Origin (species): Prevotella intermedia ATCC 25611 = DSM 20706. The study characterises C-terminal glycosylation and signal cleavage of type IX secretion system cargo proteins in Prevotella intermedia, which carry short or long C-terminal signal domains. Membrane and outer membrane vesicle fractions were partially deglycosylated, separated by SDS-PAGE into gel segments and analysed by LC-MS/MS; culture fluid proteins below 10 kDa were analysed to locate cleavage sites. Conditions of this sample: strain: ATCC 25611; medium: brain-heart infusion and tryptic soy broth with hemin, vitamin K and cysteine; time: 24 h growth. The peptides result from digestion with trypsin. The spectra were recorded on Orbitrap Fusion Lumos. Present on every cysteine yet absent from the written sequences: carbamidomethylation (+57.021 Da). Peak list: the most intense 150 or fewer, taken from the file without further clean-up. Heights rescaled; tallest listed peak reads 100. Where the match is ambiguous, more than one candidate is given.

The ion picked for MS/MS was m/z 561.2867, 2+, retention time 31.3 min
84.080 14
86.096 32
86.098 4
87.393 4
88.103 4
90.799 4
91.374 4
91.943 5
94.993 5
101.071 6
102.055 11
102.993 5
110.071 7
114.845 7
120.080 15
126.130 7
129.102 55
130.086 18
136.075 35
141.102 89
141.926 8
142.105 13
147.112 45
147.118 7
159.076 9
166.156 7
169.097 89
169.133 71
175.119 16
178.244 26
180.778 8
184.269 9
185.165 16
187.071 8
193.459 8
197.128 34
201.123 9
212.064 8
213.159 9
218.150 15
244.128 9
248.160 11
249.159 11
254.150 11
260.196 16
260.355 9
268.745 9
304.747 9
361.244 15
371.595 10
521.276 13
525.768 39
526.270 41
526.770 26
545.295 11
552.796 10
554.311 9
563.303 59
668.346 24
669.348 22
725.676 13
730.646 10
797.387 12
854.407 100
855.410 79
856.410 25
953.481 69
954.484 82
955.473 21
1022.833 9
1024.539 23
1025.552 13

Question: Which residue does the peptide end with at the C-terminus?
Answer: Lysine, written K.

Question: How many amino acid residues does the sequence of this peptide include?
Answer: Peptide length = 10 residues.

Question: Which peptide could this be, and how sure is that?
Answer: APVGEFCTLK (prob. 99%)

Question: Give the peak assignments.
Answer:
84.08 → imm K-NH3
86.10 → imm L/I
102.06 → imm E
120.08 → imm F
129.10 → y1-H2O
130.09 → y1-NH3
141.10 → a2
142.11 → a2 13C
147.11 → y1
159.08 → GE-CO internal
169.10 → b2
169.13 → PV-CO internal
187.07 → GE internal
197.13 → PV internal
254.15 → PVG internal
260.20 → y2
361.24 → y3
521.28 → y4
525.77 → y9++
526.27 → y9++ 13C
526.77 → y9++ 13C2
668.35 → y5
797.39 → y6
854.41 → y7
855.41 → y7 13C
856.41 → y7 13C2
953.48 → y8
954.48 → y8 13C

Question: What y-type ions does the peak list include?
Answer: y1, y2, y3, y4, y5, y6, y7, y8 and y9.

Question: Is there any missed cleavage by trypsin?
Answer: Count: 0.